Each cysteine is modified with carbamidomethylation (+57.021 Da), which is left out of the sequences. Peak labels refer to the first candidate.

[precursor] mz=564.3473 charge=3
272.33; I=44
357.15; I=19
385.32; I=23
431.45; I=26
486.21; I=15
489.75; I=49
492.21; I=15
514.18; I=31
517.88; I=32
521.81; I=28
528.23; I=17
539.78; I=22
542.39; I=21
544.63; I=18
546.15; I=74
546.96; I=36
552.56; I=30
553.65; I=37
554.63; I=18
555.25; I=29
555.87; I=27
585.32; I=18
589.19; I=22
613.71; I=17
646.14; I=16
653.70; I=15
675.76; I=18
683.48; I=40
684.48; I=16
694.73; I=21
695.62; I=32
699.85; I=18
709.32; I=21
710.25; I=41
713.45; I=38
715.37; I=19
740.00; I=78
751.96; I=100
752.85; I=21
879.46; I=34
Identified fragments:
| m/z | ion |
|---|---|
| 385.32 | y3 |
| 514.18 | y4 |
| 585.32 | y5 |
| 713.45 | y7 |
| 357.15 | y7++ |
| 492.21 | y10++ |
| 555.87 | y11++ |
| 740.00 | y15++ |
| 709.32 | b7 |
| 879.46 | b9 |
| 489.75 | b10++ |
| 553.65 | b12++ |
| 710.25 | b15++ |
| 431.45 | b9-H2O++ |
| 272.33 | y2 or a3 |
Candidates:
1. LVSPALQAVVGAAEIPR 0.99
Calculated mass: 1689.9778 Da; Mass error: +25.0 ppm; Share of listed intensity explained: 42%; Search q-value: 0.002; Residues whose order the peaks leave open: L1-V2, S3-L6, A8-V9, G11-A12, P16-R17

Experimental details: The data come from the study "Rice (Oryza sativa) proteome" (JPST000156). The sample was sourced from Oryza sativa. Recorded for this sample: material: undifferentiated cultured cells; extract: tryptic digest; fraction: SCX fraction 5. The proteins underwent trypsin digestion. Spectra from LTQ Orbitrap. Low-resolution MS/MS; allow 0.5 m/z on fragment masses.